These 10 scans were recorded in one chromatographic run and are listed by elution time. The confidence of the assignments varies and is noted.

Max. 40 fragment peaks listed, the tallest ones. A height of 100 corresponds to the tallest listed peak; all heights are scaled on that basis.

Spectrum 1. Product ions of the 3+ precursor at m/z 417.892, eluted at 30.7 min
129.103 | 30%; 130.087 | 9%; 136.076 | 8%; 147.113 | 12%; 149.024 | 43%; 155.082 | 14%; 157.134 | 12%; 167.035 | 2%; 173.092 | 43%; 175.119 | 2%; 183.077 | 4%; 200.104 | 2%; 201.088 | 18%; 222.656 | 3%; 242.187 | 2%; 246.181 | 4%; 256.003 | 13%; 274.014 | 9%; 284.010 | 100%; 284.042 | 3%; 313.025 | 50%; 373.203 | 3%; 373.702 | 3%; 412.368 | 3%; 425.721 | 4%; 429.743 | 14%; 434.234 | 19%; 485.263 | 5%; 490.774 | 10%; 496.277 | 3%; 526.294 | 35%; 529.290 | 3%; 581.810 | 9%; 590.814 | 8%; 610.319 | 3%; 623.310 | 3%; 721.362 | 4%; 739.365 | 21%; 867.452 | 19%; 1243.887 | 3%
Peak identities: 129.103 (y1-H2O) | 130.087 (y1-NH3) | 136.076 (immonium Y) | 147.113 (y1) | 173.092 (a2) | 183.077 (b2-H2O) | 201.088 (b2) | 242.187 (internal-LK) | 246.181 (y2) | 425.721 (y7-NH3 2+) | 434.234 (y7 2+) | 490.774 (y8 2+) | 496.277 (y4) | 526.294 (y9 2+) | 581.810 (y10-H2O 2+) | 590.814 (y10 2+) | 610.319 (y5) | 721.362 (y6-H2O) | 739.365 (y6) | 867.452 (y7)
Assignment: AEALKENSYVK
Confidence: near certain
PTMs: none
Theoretical neutral mass: 1250.6507 Da
Protein: Tropomodulin-1 (TMOD1, P28289)
Precursor neutral mass: 1250.654 Da

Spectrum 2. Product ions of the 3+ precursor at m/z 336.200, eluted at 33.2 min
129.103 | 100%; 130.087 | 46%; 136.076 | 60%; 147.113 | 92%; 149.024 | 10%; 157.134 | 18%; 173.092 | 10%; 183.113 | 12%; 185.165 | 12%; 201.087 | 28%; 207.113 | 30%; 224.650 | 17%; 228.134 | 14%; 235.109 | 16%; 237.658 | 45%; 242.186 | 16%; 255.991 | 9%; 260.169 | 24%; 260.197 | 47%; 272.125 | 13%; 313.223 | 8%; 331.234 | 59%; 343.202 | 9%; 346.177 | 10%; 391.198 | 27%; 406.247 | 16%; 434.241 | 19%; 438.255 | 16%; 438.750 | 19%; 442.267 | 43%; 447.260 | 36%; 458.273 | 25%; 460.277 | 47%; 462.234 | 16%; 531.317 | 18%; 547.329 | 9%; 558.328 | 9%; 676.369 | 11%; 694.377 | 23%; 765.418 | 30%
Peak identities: 129.103 (y1-H2O) | 130.087 (y1-NH3) | 136.076 (immonium Y) | 147.113 (y1) | 173.092 (internal-AE-CO) | 201.087 (internal-AE) | 207.113 (internal-AY-CO) | 235.109 (internal-AY) | 242.186 (b2) | 260.197 (y2) | 272.125 (internal-AEA) | 313.223 (b3) | 331.234 (y3) | 434.241 (internal-KAYA) | 438.255 (y8-H2O 2+) | 438.750 (y8-NH3 2+) | 442.267 (y4-H2O) | 447.260 (y8 2+) | 458.273 (b4-H2O) | 460.277 (y4) | 531.317 (y5) | 547.329 (b5) | 676.369 (b6) | 694.377 (y6) | 765.418 (y7)
Assignment: LKAYAEALK
Confidence: very likely
PTMs: none
Theoretical neutral mass: 1005.5859 Da
Protein: Tropomodulin-1 (TMOD1, P28289)
Precursor neutral mass: 1005.578 Da

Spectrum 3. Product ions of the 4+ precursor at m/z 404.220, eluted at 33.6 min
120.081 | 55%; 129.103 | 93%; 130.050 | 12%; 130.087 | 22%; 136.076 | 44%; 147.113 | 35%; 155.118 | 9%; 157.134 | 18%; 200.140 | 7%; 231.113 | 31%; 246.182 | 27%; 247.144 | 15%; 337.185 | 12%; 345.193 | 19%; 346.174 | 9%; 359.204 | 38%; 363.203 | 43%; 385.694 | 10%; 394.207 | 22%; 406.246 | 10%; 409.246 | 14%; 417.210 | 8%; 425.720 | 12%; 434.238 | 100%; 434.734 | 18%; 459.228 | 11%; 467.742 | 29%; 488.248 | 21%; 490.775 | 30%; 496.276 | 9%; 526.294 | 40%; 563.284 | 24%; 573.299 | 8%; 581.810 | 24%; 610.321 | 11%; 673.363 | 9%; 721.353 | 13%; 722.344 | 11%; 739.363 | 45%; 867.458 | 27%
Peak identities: 129.103 (y1-H2O) | 130.087 (y1-NH3) | 136.076 (immonium Y) | 147.113 (y1) | 200.140 (b2) | 246.182 (y2) | 345.193 (b3-H2O) | 346.174 (b3-NH3) | 363.203 (b3) | 406.246 (a4) | 409.246 (y3) | 417.210 (b4-NH3) | 425.720 (y7-NH3 2+) | 434.238 (b4) | 490.775 (y8 2+) | 496.276 (y4) | 526.294 (y9 2+) | 563.284 (b5) | 581.810 (y10-H2O 2+) | 610.321 (y5) | 721.353 (y6-H2O) | 722.344 (y6-NH3) | 739.363 (y6) | 867.458 (y7)
Assignment: KAYAEALKENSYVK
Confidence: near certain
PTMs: none
Theoretical neutral mass: 1612.8461 Da
Protein: Tropomodulin-1 (TMOD1, P28289)
Precursor neutral mass: 1612.851 Da

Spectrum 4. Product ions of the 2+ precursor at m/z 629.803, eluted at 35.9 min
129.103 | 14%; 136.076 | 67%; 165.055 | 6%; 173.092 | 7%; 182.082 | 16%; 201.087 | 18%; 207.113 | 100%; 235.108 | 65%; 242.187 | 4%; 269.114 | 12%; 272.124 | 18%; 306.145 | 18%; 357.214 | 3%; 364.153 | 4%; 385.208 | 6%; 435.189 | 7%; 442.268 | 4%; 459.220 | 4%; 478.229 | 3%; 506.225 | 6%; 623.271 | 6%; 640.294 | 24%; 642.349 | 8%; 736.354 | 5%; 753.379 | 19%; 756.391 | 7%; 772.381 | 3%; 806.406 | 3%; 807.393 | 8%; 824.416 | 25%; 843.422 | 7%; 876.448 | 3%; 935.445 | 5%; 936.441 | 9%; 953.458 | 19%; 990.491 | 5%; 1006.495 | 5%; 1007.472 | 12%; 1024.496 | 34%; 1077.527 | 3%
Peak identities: 136.076 (immonium Y) | 173.092 (internal-AE-CO) | 182.082 (y1) | 201.087 (internal-AE) | 207.113 (a2) | 235.108 (b2) | 242.187 (internal-LK) | 269.114 (y2) | 272.124 (internal-AEA) | 306.145 (b3) | 364.153 (internal-YAE) | 385.208 (internal-AEAL) | 435.189 (b4) | 442.268 (internal-EALK) | 459.220 (internal-KENS) | 478.229 (a5) | 506.225 (b5) | 623.271 (y5-NH3) | 640.294 (y5) | 736.354 (y6-NH3) | 753.379 (y6) | 806.406 (y7-H2O) | 807.393 (y7-NH3) | 824.416 (y7) | 876.448 (b8) | 935.445 (y8-H2O) | 953.458 (y8) | 990.491 (b9) | 1007.472 (y9-NH3) | 1024.496 (y9) | 1077.527 (b10)
Assignment: AYAEALKENSY
Confidence: near certain
PTMs: none
Theoretical neutral mass: 1257.5877 Da
Protein: Tropomodulin-1 (TMOD1, P28289)
Precursor neutral mass: 1257.591 Da

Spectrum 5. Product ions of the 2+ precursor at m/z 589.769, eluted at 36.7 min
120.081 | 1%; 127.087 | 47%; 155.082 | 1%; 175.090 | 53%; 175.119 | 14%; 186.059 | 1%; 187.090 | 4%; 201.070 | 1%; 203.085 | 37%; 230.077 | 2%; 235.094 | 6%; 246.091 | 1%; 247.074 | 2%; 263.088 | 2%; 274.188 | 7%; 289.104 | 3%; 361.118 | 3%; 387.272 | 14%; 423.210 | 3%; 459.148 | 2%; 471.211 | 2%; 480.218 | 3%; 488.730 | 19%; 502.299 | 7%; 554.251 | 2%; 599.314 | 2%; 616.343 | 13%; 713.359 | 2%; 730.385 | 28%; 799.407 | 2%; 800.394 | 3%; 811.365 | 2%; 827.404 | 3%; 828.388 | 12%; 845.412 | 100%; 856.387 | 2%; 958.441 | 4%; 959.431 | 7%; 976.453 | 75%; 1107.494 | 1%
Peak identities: 175.090 (a2) | 175.119 (y1) | 203.085 (b2) | 230.077 (internal-N(deam)N) | 235.094 (internal-MM-CO) | 247.074 (internal-MN(deam)) | 263.088 (internal-MM) | 274.188 (y2) | 361.118 (internal-MN(deam)N) | 387.272 (y3) | 423.210 (y7 2+) | 459.148 (internal-N(deam)NND) | 480.218 (y8-NH3 2+) | 488.730 (y8 2+) | 502.299 (y4) | 554.251 (y9 2+) | 599.314 (y5-NH3) | 616.343 (y5) | 713.359 (y6-NH3) | 730.385 (y6) | 827.404 (y7-H2O) | 828.388 (y7-NH3) | 845.412 (y7) | 958.441 (y8-H2O) | 959.431 (y8-NH3) | 976.453 (y8) | 1107.494 (y9)
Assignment: AMMN(deam)NNDLVR
Confidence: near certain
PTMs: deamidation on N4
Theoretical neutral mass: 1177.5220 Da
Protein: Tropomodulin-1 (TMOD1, P28289)
Precursor neutral mass: 1177.523 Da

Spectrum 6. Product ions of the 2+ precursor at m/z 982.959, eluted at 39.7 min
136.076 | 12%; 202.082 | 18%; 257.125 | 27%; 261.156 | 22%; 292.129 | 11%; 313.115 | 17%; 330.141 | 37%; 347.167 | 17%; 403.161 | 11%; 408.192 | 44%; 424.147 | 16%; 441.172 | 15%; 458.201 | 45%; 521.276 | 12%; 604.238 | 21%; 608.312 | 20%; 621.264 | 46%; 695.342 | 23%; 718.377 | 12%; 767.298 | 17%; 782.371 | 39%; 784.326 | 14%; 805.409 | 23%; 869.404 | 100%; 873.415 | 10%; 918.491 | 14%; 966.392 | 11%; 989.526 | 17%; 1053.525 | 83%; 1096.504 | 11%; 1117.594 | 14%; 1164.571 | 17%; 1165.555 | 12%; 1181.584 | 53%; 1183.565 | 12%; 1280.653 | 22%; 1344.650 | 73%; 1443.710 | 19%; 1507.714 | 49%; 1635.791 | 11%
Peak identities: 136.076 (immonium Y) | 202.082 (b2) | 257.125 (internal-QQ) | 261.156 (y2) | 292.129 (internal-QY) | 313.115 (b3-NH3) | 330.141 (b3) | 408.192 (y3) | 441.172 (b4-NH3) | 458.201 (b4) | 521.276 (y4) | 604.238 (b5-NH3) | 608.312 (y5) | 621.264 (b5) | 695.342 (y6) | 718.377 (y7-CH4SO) | 767.298 (b6-NH3) | 782.371 (y7) | 784.326 (b6) | 805.409 (y8-CH4SO) | 869.404 (y8) | 873.415 (y15-H2O 2+) | 918.491 (y9-CH4SO) | 966.392 (b8-NH3) | 989.526 (y10-CH4SO) | 1053.525 (y10) | 1096.504 (b9) | 1181.584 (y11) | 1280.653 (y12-CH4SO) | 1344.650 (y12) | 1443.710 (y13-CH4SO) | 1507.714 (y13)
Assignment: SNQQYYQALSSSSIM(ox)NK
Confidence: near certain
PTMs: oxidation on M15
Theoretical neutral mass: 1963.8946 Da
Protein: Tropomodulin-1 (TMOD1, P28289)
Precursor neutral mass: 1963.903 Da

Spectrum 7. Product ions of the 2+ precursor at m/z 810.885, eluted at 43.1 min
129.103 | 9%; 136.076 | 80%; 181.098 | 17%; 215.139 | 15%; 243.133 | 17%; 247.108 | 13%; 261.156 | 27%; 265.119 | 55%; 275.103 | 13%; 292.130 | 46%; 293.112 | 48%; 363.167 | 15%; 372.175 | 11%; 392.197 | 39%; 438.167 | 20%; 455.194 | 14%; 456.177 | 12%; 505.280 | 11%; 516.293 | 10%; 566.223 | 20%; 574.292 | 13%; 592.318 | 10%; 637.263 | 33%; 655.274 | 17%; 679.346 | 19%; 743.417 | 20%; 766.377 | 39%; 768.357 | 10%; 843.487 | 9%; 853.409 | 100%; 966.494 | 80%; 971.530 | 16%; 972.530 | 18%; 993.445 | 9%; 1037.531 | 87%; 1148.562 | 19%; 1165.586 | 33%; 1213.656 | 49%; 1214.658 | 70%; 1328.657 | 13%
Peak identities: 129.103 (y1-H2O) | 136.076 (immonium Y) | 261.156 (y2) | 265.119 (a2) | 275.103 (b2-H2O) | 292.130 (internal-YQ) | 293.112 (b2) | 363.167 (internal-YQA) | 392.197 (y3) | 438.167 (b3-H2O) | 455.194 (internal-YYQ) | 456.177 (b3) | 505.280 (y4) | 566.223 (b4-H2O) | 592.318 (y5) | 637.263 (b5-H2O) | 655.274 (b5) | 679.346 (y6) | 766.377 (y7) | 768.357 (b6) | 853.409 (y8) | 966.494 (y9) | 1037.531 (y10) | 1148.562 (y11-NH3) | 1165.586 (y11) | 1328.657 (y12)
Assignment: Q(deam)YYQALSSSSIMNK
Confidence: near certain
PTMs: deamidation on Q1
Theoretical neutral mass: 1619.7501 Da
Protein: Tropomodulin-1 (TMOD1, P28289)
Precursor neutral mass: 1619.755 Da

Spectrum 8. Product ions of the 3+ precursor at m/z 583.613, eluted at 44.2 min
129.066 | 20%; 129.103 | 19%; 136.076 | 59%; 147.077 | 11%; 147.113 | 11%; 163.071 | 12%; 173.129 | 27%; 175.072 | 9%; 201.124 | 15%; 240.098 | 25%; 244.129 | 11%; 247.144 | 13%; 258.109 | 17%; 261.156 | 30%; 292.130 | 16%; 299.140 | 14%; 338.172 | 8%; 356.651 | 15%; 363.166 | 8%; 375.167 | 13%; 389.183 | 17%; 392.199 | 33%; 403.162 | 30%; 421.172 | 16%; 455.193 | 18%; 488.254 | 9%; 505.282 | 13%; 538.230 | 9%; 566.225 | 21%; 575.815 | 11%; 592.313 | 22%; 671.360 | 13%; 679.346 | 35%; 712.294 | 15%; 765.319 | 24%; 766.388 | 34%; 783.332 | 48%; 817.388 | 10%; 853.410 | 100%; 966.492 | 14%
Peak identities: 129.103 (y1-H2O) | 136.076 (immonium Y) | 147.077 (internal-SS-CO) | 147.113 (y1) | 173.129 (internal-LS-CO) | 175.072 (internal-SS) | 201.124 (internal-LS) | 240.098 (b2-H2O) | 244.129 (y2-NH3) | 258.109 (b2) | 261.156 (y2) | 292.130 (internal-QY) | 363.166 (internal-YQA) | 375.167 (y3-NH3) | 392.199 (y3) | 403.162 (b3-H2O) | 421.172 (b3) | 455.193 (internal-QYY) | 488.254 (y4-NH3) | 505.282 (y4) | 566.225 (b4-H2O) | 592.313 (y5) | 679.346 (y6) | 712.294 (b5) | 765.319 (b6-H2O) | 783.332 (b6) | 853.410 (y8) | 966.492 (y9)
Assignment: Q(deam)QYYQALSSSSIMNK
Confidence: likely
Other contenders: QQ(deam)YYQALSSSSIMNK [long shot]
Protein: Tropomodulin-1 (TMOD1, P28289)
Precursor neutral mass: 1747.817 Da

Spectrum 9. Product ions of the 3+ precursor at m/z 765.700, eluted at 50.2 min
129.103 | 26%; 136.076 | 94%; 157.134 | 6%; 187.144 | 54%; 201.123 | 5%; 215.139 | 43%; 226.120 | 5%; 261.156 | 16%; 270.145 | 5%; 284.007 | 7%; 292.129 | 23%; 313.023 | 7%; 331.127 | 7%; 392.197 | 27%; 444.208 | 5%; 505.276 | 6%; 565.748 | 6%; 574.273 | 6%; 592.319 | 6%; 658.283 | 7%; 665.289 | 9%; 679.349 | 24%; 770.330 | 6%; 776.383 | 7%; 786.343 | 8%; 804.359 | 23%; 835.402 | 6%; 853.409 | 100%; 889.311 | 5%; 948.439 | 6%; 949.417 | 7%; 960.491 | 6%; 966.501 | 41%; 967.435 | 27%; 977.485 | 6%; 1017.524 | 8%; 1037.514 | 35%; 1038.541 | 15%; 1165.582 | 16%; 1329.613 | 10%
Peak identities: 129.103 (y1-H2O) | 136.076 (immonium Y) | 187.144 (a2) | 201.123 (internal-LS) | 215.139 (b2) | 261.156 (y2) | 292.129 (internal-QY) | 331.127 (internal-SN(deam)Q) | 392.197 (y3) | 505.276 (y4) | 592.319 (y5) | 658.283 (b6-H2O) | 679.349 (y6) | 786.343 (b7-H2O) | 804.359 (b7) | 835.402 (y8-H2O) | 853.409 (y8) | 949.417 (b8-H2O) | 966.501 (y9) | 967.435 (b8) | 1037.514 (y10) | 1165.582 (y11)
Assignment: TLMSN(deam)QQYYQALSSSSIMNK
Confidence: long shot
Other contenders: TLMSNQQ(deam)YYQALSSSSIMNK [long shot]; TLMSNQ(deam)QYYQALSSSSIMNK [long shot]; TLMSNQQYYQALSSSSIMNK with an M+1 precursor [long shot]
Protein: Tropomodulin-1 (TMOD1, P28289)
Precursor neutral mass: 2294.078 Da

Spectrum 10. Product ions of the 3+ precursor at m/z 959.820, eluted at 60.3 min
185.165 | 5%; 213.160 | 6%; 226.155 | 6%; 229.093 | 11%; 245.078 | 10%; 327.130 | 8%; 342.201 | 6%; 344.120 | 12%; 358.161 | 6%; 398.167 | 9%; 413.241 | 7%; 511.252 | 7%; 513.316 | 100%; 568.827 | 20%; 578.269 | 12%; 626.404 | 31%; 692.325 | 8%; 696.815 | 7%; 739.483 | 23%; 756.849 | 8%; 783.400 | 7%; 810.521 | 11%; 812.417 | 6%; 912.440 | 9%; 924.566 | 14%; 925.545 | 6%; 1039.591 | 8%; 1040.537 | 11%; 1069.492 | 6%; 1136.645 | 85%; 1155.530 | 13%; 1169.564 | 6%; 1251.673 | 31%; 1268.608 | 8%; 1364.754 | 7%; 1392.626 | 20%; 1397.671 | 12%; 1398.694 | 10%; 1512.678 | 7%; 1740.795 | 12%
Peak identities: 245.078 (internal-DE) | 327.130 (internal-PDN) | 358.161 (internal-ELD) | 398.167 (internal-PDNA) | 511.252 (internal-PDNAL) | 513.316 (y5) | 568.827 (y11 2+) | 626.404 (y6) | 739.483 (y7) | 810.521 (y8) | 924.566 (y9) | 1039.591 (y10) | 1136.645 (y11) | 1251.673 (y12) | 1364.754 (y13)
Assignment: (ac)-EELRTLENELDELDPDNALLPAGLR
Confidence: very likely
PTMs: acetylation on the N-terminus
Theoretical neutral mass: 2876.4403 Da
Protein: Tropomodulin-1 (TMOD1, P28289)
Precursor neutral mass: 2876.438 Da

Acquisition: Source organism: Homo sapiens. Frag. method: HCD.